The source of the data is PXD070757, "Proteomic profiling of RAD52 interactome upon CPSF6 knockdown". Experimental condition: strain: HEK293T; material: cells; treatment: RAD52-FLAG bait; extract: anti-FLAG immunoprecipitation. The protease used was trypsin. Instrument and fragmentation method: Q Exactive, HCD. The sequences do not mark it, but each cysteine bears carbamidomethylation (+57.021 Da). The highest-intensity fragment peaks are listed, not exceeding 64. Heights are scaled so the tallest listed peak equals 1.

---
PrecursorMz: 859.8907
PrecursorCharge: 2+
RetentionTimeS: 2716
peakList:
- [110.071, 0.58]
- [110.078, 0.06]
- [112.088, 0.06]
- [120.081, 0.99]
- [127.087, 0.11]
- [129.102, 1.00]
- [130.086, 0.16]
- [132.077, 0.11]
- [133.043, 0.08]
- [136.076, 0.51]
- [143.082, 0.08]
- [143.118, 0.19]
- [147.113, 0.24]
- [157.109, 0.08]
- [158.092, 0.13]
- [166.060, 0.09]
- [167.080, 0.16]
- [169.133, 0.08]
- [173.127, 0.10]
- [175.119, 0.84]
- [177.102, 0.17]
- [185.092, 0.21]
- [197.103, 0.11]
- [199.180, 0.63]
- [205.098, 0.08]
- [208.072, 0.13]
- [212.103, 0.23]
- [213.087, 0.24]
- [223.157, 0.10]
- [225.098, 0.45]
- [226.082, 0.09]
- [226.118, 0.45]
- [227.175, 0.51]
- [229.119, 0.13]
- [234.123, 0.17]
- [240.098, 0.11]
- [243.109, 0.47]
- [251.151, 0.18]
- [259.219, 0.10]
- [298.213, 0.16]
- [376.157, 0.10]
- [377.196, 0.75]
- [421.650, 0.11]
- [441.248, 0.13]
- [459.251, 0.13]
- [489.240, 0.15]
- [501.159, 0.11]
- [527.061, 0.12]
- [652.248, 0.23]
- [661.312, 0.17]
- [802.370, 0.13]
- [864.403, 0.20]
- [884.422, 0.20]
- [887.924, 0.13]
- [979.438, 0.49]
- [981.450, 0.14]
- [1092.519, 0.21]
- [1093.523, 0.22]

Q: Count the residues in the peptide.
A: It contains 15 residues.

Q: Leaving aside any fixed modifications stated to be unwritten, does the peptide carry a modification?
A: No, none to report.

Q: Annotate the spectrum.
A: 175.12: y1 +R, 377.20: y3 +AM, 652.25: y5 +CD, 864.40: y7 +LV, 979.44: y8 +D, 1092.52: y9 +I, 802.37: y14++, 213.09: b2 +DP, 157.11: y1-H2O, 158.09: y1-NH3, 185.09: a2, 112.09: immonium R-NH3, 133.04: immonium C(cam), 1093.52: y9 13C

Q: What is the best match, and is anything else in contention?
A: DPDGNKIDLVCDAMR (confidence 0.90)

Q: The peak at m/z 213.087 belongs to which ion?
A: The signal at m/z 213.087 is annotated b2: the first 2 residues (DP), charge 1+.

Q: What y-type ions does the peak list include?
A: y1, y3, y5, y7, y8, y9 and y14.